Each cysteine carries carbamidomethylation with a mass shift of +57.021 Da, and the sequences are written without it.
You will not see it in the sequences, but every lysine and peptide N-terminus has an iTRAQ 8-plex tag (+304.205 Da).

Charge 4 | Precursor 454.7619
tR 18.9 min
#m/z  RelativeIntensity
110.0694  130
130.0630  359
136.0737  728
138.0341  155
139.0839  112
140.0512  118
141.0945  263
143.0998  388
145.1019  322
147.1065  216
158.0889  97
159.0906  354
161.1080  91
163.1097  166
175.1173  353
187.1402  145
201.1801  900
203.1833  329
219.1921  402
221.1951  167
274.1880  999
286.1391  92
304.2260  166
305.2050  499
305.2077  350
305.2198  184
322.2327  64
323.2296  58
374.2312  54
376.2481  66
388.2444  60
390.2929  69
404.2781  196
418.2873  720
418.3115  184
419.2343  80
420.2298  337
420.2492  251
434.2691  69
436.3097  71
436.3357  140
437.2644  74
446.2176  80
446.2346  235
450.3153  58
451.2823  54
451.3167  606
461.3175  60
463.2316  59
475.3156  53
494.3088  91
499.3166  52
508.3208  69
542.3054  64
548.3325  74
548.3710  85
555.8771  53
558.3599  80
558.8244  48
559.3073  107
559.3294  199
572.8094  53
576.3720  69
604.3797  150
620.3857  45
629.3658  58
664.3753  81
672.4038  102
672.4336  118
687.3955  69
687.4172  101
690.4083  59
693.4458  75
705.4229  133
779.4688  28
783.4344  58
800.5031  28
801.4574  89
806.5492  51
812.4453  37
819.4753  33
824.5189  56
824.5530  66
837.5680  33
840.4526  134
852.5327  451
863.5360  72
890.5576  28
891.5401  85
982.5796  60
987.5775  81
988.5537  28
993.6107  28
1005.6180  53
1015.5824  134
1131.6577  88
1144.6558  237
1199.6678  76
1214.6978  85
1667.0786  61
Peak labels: {"y1 +R": 175.1173, "y2 +V": 274.1880, "y4 +GD": 446.2346, "y5 +I": 559.3294, "y6 +L": 672.4038, "y7 +E": 801.4574, "b2 +DK": 852.5327, "b4 +YE": 1144.6558, "b5++ +L": 629.3658, "y7-H2O": 783.4344, "y9-NH3++": 690.4083, "b7-H2O++": 705.4229, "a2": 824.5530, "int(IGD)": 286.1391, "immonium Y": 136.0737}
Assignment: DKYELIGDVR
Confidence: 99%
PTMs: only the fixed ones | Bond coverage: 7 of 9 | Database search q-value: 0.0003 | Source protein: alanine--glyoxylate transaminase (Ahy_B02g061478, A0A445AL94) | Location: 394-403 | Measured neutral mass: 1815.018 Da

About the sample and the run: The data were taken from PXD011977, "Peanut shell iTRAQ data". Organism(s): Arachis hypogaea. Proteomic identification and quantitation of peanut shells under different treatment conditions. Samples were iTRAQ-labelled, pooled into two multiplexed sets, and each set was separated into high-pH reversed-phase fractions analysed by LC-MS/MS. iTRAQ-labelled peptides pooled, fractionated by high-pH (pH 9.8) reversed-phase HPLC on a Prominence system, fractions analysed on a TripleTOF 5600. Sample conditions: run type: fraction series; material: shell; extract: high-pH reversed-phase peptide fraction; itraq channels: mixed treatment conditions. The proteins underwent trypsin digestion. These spectra were measured on TripleTOF 5600.